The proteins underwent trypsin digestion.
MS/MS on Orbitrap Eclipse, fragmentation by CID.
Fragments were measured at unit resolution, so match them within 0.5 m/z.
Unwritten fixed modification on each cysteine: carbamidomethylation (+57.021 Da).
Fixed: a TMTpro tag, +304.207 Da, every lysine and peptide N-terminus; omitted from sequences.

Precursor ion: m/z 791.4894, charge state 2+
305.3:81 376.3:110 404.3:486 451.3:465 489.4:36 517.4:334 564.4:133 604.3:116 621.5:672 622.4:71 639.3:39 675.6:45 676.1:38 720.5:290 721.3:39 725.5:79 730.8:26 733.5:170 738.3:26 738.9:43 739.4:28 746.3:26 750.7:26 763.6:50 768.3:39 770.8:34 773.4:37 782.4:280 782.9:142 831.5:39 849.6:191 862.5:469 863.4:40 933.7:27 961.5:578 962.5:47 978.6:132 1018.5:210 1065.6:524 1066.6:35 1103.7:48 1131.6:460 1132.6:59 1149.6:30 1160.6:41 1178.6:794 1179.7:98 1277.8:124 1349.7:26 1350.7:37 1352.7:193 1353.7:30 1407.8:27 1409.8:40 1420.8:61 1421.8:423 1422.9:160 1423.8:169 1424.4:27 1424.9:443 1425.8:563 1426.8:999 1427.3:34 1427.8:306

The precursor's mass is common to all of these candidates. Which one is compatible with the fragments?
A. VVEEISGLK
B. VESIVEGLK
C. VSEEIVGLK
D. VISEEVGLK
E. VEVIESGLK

D, i.e. VISEEVGLK. Match counts for b and y ions: 8 for A, 12 for B, 11 for C, 17 for D and 8 for E.

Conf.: confident
Fragment matches: 451.3 [y1], 564.4 [y2], 621.5 [y3], 720.5 [y4], 849.6 [y5], 978.6 [y6], 1065.6 [y7], 1178.6 [y8], 404.3 [b1], 517.4 [b2], 604.3 [b3], 733.5 [b4], 862.5 [b5], 961.5 [b6], 1018.5 [b7], 1131.6 [b8], 831.5 [y5-H2O], 1160.6 [y8-H2O], 376.3 [a1], 489.4 [a2], 1103.7 [a8], 782.4 [p-H2O++], 622.4 [y3 13C], 721.3 [y4 13C], 863.4 [b5 13C], 962.5 [b6 13C], 1066.6 [y7 13C], 1132.6 [b8 13C], 1179.7 [y8 13C]